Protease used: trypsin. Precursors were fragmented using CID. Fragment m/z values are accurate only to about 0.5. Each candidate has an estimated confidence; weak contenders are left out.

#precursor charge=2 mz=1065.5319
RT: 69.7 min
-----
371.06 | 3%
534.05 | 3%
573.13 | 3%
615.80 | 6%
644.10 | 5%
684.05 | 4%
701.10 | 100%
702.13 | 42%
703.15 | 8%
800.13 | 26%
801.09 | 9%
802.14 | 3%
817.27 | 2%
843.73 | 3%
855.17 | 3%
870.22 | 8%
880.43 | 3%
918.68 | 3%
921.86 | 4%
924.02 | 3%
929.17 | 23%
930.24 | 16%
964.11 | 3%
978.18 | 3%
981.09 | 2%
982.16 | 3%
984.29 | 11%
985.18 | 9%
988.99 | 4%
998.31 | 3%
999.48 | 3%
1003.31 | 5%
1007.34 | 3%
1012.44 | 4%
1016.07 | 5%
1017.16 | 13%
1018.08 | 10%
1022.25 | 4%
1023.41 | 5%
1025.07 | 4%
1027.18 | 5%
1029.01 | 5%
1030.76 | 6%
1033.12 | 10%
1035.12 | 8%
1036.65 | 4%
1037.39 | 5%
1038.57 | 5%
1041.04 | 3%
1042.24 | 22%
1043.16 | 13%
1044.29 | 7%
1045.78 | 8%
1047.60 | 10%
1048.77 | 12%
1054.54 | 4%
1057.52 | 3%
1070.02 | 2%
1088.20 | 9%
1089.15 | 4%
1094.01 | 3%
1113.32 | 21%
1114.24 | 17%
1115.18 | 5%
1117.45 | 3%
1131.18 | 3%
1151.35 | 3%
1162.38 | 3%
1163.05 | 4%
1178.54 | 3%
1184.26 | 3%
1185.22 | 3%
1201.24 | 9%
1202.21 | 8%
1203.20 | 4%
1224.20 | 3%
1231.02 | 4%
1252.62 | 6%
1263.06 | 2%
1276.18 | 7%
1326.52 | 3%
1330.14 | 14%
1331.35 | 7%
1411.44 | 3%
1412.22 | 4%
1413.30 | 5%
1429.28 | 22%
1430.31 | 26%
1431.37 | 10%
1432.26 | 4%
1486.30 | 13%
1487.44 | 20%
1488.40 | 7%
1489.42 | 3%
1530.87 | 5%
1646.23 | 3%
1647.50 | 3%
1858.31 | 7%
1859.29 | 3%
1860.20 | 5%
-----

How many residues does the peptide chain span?
19 amino acid residues.

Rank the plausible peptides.
APDLSC(+57.02)PLYAIEVPSEVNR, almost certain

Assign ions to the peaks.
701.10 = y6, 702.13 = y6 iso1, 800.13 = y7, 929.17 = y8, 1042.24 = y9, 1429.28 = b13, 1113.32 = y10, 1114.24 = y10 iso1, 930.24 = y8 iso1, 1017.16 = b9, 1043.16 = y9 iso1, 1018.08 = b9 iso1, 1088.20 = b10, 1201.24 = b11, 801.09 = y7 iso1, 1202.21 = b11 iso1, 644.10 = b6, 684.05 = y6-NH3, 1089.15 = b10 iso1, 1411.44 = b13-H2O

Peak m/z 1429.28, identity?
Ion b13 is the peak at m/z 1429.28: the first 13 residues (APDLSCPLYAIEV), charge 1+.

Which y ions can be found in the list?
y6, y7, y8, y9 and y10.